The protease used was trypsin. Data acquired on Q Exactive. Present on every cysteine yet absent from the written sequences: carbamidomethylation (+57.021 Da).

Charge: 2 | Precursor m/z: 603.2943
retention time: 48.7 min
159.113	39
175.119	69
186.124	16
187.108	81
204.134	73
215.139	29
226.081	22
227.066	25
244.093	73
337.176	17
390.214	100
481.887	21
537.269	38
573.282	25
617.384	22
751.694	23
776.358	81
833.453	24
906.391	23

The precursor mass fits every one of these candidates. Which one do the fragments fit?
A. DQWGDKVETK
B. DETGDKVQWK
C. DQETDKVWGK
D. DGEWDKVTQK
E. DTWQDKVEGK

C
b and y ions matched: 1 for A, 0 for B, 4 for C, 0 for D and 1 for E.

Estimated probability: 99%
Peak identities:
204.134,y2
390.214,y3
833.453,y7
244.093,b2
186.124,y2-H2O
187.108,y2-NH3
537.269,y9-NH3^2+
226.081,b2-H2O
227.066,b2-NH3